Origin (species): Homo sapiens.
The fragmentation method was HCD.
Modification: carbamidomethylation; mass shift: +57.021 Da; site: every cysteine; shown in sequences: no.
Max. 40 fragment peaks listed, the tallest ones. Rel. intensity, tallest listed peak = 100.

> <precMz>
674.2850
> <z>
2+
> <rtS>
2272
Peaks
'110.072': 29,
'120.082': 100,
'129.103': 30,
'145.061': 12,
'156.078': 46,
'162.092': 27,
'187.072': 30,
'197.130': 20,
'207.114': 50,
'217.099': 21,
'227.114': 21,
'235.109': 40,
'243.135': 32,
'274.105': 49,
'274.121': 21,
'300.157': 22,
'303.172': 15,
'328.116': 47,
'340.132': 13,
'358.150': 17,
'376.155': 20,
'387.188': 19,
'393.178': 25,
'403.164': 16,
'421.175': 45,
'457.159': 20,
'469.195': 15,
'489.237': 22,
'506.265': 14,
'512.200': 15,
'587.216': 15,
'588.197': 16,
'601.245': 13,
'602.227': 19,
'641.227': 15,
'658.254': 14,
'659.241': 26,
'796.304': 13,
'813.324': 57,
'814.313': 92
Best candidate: FSGEIPDDQ[+0.9840]MAH
Confidence: probable, 85%
Not ruled out: FSGEIPDDQMAH picked at isotope +1 - unlikely, 10%
The extra dalton could be deamidation or an isotope peak.
Modified residues: deamidation on Q9
Matched intensity: 72%
Backbone bonds with an ion: 6 of 11
Measured neutral mass: 1346.555 Da
Residues the ladder does not order: F1-S2, G3-E4, P6-D7, D8-M10
Ion assignments under the best match: 156.078 is y1, 227.114 is y2, 602.227 is y5, 814.313 is y7, 235.109 is b2, 421.175 is b4, 796.304 is y7-H2O, 217.099 is b2-H2O, 274.121 is b3-H2O, 403.164 is b4-H2O, 207.114 is a2, 393.178 is a4, 145.061 is internal SG, 187.072 is internal GE, 243.135 is internal EI, 274.105 is internal SGE, 300.157 is internal GEI, 328.116 is internal PDD, 387.188 is internal SGEI, 457.159 is internal PDDQ[+0.9840], 588.197 is internal PDDQ[+0.9840]M, 659.241 is internal PDDQ[+0.9840]MA, 110.072 is imm H, 120.082 is imm F